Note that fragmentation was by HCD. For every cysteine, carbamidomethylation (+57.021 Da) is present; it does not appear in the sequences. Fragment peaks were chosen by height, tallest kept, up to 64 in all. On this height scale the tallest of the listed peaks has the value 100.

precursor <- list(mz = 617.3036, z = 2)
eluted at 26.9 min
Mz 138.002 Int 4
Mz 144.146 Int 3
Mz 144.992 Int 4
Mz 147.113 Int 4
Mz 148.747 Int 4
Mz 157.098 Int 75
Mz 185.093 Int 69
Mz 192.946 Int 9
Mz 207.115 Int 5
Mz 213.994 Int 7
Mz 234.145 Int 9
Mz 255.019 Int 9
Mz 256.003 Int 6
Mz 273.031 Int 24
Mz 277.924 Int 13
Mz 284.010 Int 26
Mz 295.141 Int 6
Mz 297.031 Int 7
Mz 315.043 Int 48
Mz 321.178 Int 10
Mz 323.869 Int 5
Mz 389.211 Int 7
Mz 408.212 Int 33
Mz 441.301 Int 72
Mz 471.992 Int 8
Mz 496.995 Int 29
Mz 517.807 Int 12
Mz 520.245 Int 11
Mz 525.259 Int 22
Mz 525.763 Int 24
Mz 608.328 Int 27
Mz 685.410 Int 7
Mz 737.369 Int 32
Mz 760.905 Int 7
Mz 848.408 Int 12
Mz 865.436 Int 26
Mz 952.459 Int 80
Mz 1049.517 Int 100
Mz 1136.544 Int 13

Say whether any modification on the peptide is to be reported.
Nope.

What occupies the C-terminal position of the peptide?
The residue is lysine (K).

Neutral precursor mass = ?
1232.593 Da, from (m/z − 1.00728) × 2.

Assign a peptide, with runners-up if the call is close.
1. PSPSQESLSSSK	0.99

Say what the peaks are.
mz,ion
147.113,y1
157.098,a2
185.093,b2
234.145,y2
321.178,y3
408.212,y4
525.259,y10(2+)
525.763,y10(2+)+i
608.328,y6
737.369,y7
848.408,y8-NH3
865.436,y8
952.459,y9
1049.517,y10
1136.544,y11

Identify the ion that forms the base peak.
Assignment for m/z 1049.517: y10, i.e. the last 10 residues (PSQESLSSSK), charge 1+.

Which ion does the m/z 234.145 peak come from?
m/z 234.145: y2, the last 2 residues (SK), charge 1+.